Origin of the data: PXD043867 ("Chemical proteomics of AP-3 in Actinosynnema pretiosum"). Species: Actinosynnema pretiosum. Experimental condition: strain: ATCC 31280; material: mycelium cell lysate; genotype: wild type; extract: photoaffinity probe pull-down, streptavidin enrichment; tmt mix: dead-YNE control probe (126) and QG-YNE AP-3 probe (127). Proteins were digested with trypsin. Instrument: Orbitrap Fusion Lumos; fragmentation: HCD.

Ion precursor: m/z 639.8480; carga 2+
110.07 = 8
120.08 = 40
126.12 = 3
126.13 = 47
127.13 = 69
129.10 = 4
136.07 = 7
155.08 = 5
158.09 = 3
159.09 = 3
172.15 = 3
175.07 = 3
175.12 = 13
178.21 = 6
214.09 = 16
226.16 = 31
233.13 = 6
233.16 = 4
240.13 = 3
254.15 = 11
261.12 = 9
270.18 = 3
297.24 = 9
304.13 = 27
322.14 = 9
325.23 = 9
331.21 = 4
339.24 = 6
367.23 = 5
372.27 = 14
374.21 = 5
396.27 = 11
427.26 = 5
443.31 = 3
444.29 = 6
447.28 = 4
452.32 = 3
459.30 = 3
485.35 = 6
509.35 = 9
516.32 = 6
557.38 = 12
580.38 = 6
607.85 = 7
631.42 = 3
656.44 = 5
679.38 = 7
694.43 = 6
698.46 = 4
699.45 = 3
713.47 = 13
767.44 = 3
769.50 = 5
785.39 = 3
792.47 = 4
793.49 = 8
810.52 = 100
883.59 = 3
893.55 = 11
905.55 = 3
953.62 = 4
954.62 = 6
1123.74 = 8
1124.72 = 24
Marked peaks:
m/z 175.12: y1
m/z 331.21: y3
m/z 444.29: y4
m/z 557.38: y5
m/z 656.44: y6
m/z 713.47: y7
m/z 810.52: y8
m/z 175.07: b2
m/z 322.14: b3
m/z 158.09: y1-NH3
m/z 427.26: y4-NH3
m/z 793.49: y8-NH3
m/z 893.55: y9-CH4SO
m/z 304.13: b3-H2O
m/z 607.85: p-CH4SO++
m/z 254.15: internal PGV
m/z 270.18: internal GVL
m/z 367.23: internal PGVL
m/z 120.08: imm F
Top candidate: SSFM(ox)PGVLLGVR, very strong, 99%
Mods: oxidation on M4
Elemental formula: C57H95N15O16S
Bonds covered: 9 of 11
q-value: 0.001
Protein's organism: Actinosynnema pretiosum